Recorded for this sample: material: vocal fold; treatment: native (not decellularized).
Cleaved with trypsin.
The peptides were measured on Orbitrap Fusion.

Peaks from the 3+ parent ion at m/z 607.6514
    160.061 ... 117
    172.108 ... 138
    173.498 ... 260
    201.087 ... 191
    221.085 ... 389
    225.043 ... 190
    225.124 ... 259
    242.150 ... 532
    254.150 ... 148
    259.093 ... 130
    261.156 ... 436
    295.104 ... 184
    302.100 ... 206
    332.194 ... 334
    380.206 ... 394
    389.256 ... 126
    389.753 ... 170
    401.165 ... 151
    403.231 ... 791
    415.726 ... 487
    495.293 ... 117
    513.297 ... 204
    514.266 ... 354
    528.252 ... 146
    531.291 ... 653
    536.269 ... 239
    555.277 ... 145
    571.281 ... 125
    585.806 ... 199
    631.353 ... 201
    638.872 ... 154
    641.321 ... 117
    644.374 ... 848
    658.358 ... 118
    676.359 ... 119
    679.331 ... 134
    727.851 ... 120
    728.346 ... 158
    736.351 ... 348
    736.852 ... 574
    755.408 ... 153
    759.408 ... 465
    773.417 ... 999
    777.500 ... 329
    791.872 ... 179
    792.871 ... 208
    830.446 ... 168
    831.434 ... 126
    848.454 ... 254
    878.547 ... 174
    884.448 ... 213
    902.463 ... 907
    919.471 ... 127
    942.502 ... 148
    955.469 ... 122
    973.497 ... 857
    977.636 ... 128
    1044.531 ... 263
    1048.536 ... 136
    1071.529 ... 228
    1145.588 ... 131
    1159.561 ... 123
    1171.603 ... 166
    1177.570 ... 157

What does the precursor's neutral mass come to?
It comes to 1819.932 Da, via (m/z − 1.00728) × 3.

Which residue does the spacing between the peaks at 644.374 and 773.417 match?
The residue matching the gap of 129.043 is glutamate (E), residue mass 129.043.

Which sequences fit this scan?
1. LQGTIYTAAEEIQAAGGK: secure

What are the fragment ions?
y3: 261.156
y4: 332.194
y5: 403.231
y6: 531.291
y7: 644.374
y8: 773.417
y9: 902.463
y10: 973.497
y11: 1044.531
y12: 1145.588
b2: 242.150
b5: 513.297
b6: 676.359
b8: 848.454
b10: 1048.536
b11: 1177.570
y6-NH3: 514.266
y8-H2O: 755.408
y9-H2O: 884.448
b2-NH3: 225.124
b5-H2O: 495.293
b6-H2O: 658.358
b7-H2O: 759.408
b8-H2O: 830.446
b8-NH3: 831.434
b11-H2O: 1159.561
AE internal: 201.087
EE internal: 259.093
AAEE internal: 401.165

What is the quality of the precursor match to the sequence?
m/z calculated: 607.6511. Resulting error: +0.4 ppm.

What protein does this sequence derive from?
Hydroxysteroid dehydrogenase-like protein 2 (A0A8D1J0J6), residues 211 to 228 (not unique: other genes encoding it, 7).